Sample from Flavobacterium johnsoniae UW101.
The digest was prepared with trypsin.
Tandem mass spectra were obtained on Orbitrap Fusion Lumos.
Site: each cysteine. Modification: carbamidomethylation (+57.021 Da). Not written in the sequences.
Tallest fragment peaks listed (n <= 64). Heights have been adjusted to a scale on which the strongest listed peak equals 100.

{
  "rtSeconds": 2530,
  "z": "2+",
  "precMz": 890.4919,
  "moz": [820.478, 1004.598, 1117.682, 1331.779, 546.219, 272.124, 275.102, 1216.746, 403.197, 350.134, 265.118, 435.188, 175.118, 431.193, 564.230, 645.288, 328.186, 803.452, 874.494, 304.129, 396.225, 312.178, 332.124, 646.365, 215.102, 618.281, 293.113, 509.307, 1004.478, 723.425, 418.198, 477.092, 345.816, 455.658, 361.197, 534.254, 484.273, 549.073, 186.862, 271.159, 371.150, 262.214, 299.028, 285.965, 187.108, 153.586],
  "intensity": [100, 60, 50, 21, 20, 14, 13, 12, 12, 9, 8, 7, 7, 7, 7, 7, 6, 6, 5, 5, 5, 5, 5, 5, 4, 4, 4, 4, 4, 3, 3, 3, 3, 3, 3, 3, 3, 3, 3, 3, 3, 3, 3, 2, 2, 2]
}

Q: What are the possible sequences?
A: EYGVDVLLAPALNIHR - 99%

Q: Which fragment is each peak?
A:
| m/z | ion |
|---|---|
| 820.478 | y7 |
| 1004.598 | y9 |
| 1117.682 | y10 |
| 1331.779 | y12 |
| 546.219 | b5-H2O |
| 272.124 | internal-GVD |
| 275.102 | b2-H2O |
| 1216.746 | y11 |
| 350.134 | b3 |
| 265.118 | a2 |
| 435.188 | internal-YGVD |
| 175.118 | y1 |
| 431.193 | b4-H2O |
| 564.230 | b5 |
| 645.288 | b6-H2O |
| 328.186 | internal-DVL |
| 803.452 | y7-NH3 |
| 874.494 | y8-NH3 |
| 396.225 | internal-PALN |
| 312.178 | y2 |
| 332.124 | b3-H2O |
| 646.365 | internal-PALNIH |
| 215.102 | internal-VD |
| 293.113 | b2 |
| 509.307 | internal-PALNI |
| 723.425 | y6 |
| 187.108 | internal-VD-CO |